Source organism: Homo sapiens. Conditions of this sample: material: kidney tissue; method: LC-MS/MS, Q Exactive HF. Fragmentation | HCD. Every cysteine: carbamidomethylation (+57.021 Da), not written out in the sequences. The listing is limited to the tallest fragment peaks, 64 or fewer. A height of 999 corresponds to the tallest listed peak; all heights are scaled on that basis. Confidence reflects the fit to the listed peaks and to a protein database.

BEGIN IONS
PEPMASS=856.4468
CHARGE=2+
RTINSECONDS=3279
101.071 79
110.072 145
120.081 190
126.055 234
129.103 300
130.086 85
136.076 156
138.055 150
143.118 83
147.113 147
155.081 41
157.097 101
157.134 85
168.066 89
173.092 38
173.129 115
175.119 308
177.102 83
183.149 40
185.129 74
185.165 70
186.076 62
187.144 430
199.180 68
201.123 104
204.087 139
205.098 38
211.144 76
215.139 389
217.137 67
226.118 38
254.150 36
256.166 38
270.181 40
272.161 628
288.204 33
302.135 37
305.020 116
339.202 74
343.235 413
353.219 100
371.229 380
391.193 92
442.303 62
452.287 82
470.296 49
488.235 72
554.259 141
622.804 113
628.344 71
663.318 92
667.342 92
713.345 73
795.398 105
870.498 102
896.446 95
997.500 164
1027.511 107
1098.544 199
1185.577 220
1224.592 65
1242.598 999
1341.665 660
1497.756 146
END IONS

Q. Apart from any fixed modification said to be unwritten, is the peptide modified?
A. Modifications to report: none.

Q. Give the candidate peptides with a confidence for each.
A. TLGVVGSTTTQLYTDR
How sure: 99%

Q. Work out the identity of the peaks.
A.
ion	m/z
y11	1242.598
y12	1341.665
b3	272.161
a2	187.144
a4	343.235
b2	215.139
b4	371.229
y1	175.119
GV-CO internal	129.103
y10	1185.577
y9	1098.544
y8	997.500
Y immonium	136.076
y14	1497.756
y4	554.259
y6	795.398
GV internal	157.097
b4-H2O	353.219
y7	896.446
y5	667.342
y3	391.193
b5-H2O	452.287
Q immonium	101.071
y11-H2O	1224.592
a5	442.303
b5	470.296
LGV internal	270.181
GVV internal	256.166
b3-H2O	254.150

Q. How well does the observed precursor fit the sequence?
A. The theoretical m/z is 856.4467, which gives an error of +0.1 ppm.

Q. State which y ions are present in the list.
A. y1, y3, y4, y5, y6, y7, y8, y9, y10, y11, y12 and y14.

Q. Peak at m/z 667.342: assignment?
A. mz=667.342; ion=y5; description=the last 5 residues (LYTDR), charge 1+

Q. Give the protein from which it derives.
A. Transforming growth factor-beta-induced protein ig-h3 (TGFBI, Q15582), residues 109 to 124.